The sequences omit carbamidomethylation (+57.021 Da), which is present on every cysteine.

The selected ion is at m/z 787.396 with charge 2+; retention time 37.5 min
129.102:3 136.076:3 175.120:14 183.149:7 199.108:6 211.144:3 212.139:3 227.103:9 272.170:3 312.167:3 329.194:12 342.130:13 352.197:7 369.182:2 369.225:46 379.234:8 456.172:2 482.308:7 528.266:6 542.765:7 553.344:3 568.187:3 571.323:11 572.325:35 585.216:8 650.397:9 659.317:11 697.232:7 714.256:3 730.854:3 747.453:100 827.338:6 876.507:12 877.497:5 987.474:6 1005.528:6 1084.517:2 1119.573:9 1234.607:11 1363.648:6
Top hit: LPEDNEEPPALPPR [almost certain]
Modifications: none | Formula: C69H108N18O24 | Calculated mass: 1572.7784 Da | Intensity explained: 72% | Cleavages seen: 13 of 13 | Taxon: Homo sapiens | Order not shown by the fragments: none
Annotation: 747.453: y7, 369.225: y3, 175.120: y1, 342.130: int. PED, 876.507: y8, 1234.607: y11, 227.103: int. PE, 1119.573: y10, 650.397: y6, 379.234: int. PPAL, 585.216: int. PEDNE, 352.197: y3-17, 482.308: y4, 183.149: a2, 1363.648: y12, 199.108: int. PE-28, 827.338: b7, 1005.528: y9, 714.256: int. PEDNEE, 211.144: b2, 553.344: y5, 272.170: y2, 730.854: y13^2, 456.172: int. PEDN

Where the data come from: Sample organism: Homo sapiens. Fragmentation by HCD.